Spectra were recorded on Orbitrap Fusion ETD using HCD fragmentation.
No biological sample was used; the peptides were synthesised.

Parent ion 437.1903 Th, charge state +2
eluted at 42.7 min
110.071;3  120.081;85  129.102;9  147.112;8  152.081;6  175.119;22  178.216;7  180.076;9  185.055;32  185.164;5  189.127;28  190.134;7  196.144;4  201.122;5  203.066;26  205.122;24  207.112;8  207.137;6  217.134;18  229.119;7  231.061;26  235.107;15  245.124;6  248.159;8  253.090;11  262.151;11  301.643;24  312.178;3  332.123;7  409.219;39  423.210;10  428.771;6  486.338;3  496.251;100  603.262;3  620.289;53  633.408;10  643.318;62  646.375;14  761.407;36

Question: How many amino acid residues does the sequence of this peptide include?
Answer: Residue count: 7.

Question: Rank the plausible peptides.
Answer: DDFSFSR - secure, 99%

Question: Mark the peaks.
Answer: y1 at 175.119; y2 at 262.151; y3 at 409.219; y4 at 496.251; y5 at 643.318; b2 at 231.061; y2-NH3 at 245.124; a2 at 203.066; int. FS-CO at 207.112; int. FS at 235.107; imm F at 120.081

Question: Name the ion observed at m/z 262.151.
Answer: For m/z 262.151, the assignment is y2: the last 2 residues (SR), charge 1+.

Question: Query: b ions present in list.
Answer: b2.